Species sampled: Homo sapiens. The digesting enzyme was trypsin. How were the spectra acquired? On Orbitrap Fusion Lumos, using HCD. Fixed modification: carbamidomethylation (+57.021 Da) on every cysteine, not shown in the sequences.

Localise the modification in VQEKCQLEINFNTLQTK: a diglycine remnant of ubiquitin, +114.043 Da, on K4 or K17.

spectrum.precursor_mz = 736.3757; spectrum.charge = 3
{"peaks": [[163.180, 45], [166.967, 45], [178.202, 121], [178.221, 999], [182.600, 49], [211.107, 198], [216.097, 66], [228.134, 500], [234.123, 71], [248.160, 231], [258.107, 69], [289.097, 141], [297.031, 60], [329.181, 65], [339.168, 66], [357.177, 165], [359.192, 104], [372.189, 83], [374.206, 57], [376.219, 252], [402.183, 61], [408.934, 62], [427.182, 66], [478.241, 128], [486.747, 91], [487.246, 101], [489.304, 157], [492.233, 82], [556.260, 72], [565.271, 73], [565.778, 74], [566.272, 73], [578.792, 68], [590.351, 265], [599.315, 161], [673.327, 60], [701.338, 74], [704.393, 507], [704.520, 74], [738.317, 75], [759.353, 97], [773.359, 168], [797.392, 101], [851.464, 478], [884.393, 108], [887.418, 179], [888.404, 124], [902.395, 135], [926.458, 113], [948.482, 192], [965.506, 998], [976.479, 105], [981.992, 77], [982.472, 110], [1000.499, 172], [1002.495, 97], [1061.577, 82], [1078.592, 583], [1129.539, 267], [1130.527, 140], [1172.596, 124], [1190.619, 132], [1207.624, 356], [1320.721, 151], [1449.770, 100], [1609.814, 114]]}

K4, not K17, is consistent with y7+ at 851.464, y9+ at 1078.592 and y10+ at 1207.624. VQEK(gg)CQLEINFNTLQTK, modified at K4.

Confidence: almost certain, 99%
Marked peaks:
965.51  y8+
1078.59  y9+
704.39  y6+
228.13  b2+
851.46  y7+
1207.62  y10+
1129.54  b8+
590.35  y5+
376.22  y3+
248.16  y2+
211.11  b2-NH3+
948.48  y8-NH3+
1000.50  b7+
357.18  b3+
599.32  b4+
489.30  y4+
1320.72  y11+
289.10  CQ internal
1190.62  y10-NH3+
982.47  b7-H2O+
359.19  y3-NH3+
759.35  b5+
372.19  EK(gg) internal
1061.58  y9-NH3+
492.23  b7-NH3++
981.99  y15-NH3++
565.27  b8++
556.26  b8-H2O++
258.11  QE internal
339.17  b3-H2O+
216.10  NT internal
329.18  a3+
402.18  CQL internal